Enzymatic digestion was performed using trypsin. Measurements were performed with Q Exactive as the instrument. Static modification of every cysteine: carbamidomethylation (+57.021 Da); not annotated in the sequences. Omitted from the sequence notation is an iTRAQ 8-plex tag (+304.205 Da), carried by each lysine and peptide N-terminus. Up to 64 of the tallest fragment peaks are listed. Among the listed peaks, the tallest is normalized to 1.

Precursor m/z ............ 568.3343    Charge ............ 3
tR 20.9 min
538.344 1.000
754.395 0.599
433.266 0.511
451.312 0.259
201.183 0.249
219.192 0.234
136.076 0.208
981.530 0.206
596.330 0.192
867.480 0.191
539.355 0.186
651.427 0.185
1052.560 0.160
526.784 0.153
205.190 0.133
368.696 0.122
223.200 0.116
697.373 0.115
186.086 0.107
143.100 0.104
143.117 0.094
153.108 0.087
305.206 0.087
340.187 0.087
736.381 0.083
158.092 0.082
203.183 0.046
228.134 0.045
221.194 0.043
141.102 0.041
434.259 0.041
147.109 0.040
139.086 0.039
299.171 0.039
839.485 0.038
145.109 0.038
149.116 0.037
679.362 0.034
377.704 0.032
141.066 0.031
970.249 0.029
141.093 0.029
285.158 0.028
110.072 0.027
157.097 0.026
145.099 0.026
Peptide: QYTGINAISK
Reliability: 0.99
Next best: none in contention
Modified residues: only the fixed ones | Formula: C62[13C]14H127N19[15N]2O22 | Theoretical neutral mass: 1701.9875 Da | Intensity explained: 65% | Bonds covered: 9 of 9 | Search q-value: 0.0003 | Measured neutral mass: 1701.981 Da
Identified fragments: 451.312 is y1; 538.344 is y2; 651.427 is y3; 433.266 is b1; 596.330 is b2; 697.373 is b3; 754.395 is b4; 867.480 is b5; 981.530 is b6; 1052.560 is b7; 679.362 is b3-H2O; 736.381 is b4-H2O; 839.485 is a5; 158.092 is internal NA-CO; 186.086 is internal NA; 228.134 is internal IN; 299.171 is internal INA; 136.076 is imm. Y